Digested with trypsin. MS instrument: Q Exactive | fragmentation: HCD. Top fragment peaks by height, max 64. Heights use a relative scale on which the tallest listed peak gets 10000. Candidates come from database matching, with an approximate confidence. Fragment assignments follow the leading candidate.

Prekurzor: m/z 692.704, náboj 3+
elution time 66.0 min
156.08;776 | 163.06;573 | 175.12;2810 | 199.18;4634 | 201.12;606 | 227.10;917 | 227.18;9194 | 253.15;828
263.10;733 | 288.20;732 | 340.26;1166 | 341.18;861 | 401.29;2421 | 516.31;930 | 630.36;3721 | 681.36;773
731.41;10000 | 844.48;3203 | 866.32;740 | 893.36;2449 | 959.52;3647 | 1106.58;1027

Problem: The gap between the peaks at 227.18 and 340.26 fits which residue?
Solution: The peaks are 113.08 apart, matching leucine or isoleucine (L/I) with residue mass 113.08.

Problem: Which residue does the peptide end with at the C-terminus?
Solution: Arginine, i.e. R.

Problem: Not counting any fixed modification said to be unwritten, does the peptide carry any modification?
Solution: None.

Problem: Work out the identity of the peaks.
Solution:
175.12 → y(1) +R
288.20 → y(2) +I
401.29 → y(3) +I
516.31 → y(4) +D
630.36 → y(5) +N
731.41 → y(6) +T
844.48 → y(7) +I
959.52 → y(8) +D
1106.58 → y(9) +F
227.18 → b(2) +IL
340.26 → b(3) +L
199.18 → a(2)
263.10 → int(FD)

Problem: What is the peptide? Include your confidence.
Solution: ILLPSSNGSTFDITNDIIR
Confidence: 99%

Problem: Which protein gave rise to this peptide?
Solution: UBP3-associated protein BRE5 (BRE5, P53741), residues 121 to 139.

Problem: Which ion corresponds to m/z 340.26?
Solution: The signal at m/z 340.26 is annotated b(3): the first 3 residues (ILL), charge 1+.

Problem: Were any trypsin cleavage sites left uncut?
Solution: No site was missed.

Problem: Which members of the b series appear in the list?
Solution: b2 and b3.